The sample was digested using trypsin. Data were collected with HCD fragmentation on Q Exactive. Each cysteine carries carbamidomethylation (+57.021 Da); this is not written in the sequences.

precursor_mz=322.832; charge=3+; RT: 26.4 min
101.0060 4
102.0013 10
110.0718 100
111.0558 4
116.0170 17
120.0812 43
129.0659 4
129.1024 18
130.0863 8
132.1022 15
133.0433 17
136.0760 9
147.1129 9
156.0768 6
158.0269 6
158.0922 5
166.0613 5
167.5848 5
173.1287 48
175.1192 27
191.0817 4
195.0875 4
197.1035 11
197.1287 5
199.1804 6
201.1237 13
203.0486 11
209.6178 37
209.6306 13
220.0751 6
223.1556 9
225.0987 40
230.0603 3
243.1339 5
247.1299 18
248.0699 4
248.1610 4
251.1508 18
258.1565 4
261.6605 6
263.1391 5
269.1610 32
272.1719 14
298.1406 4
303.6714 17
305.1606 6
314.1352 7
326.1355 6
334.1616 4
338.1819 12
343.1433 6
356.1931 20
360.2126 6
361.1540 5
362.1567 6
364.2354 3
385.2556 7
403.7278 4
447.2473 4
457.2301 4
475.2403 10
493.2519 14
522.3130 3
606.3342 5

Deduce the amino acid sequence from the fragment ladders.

Precursor neutral mass is 965.474 Da (m/z 322.832, charge state 3+).

y-ion ladder, read starting at the C-terminus, from H2O plus a proton (19.018):
y1 132.1022: +113.0844 = L/I
y2 269.1610: +137.0588 = H
y3 356.1931: +87.0321 = S
y4 493.2519: +137.0588 = H
y5 606.3342: +113.0823 = L/I
Interval from the last y ion to the full peptide (MH+): 360.15 = residues left unassigned

Take a proton (1.007) as the start and read the b series from the N-terminus:
b2 248.0699: +247.0626 = a gap that may be C(+57.02) + S (this step gives no order)
b3 361.1540: +113.0841 = L/I

Sequence with mass gaps: <247.0626>LLHSHL. L is written for L/I.

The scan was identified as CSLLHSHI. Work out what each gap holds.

- C(+57.02)S: calculated 247.063, observed 247.0626
Calculated mass 965.475 Da; observed 965.474 Da.

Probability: 99%
Assigned peaks: 110.0718: immonium H | 132.1022: y1 | 133.0433: a1 | 220.0751: a2 | 230.0603: b2-18 | 247.1299: y4(2+) | 248.0699: b2 | 251.1508: y2-18 | 269.1610: y2 | 303.6714: y5(2+) | 338.1819: y3-18 | 343.1433: b3-18 | 356.1931: y3 | 360.2126: y6(2+) | 361.1540: b3 | 362.1567: internal-HSH | 364.2354: internal-LLH | 403.7278: y7(2+) | 475.2403: y4-18 | 493.2519: y4 | 606.3342: y5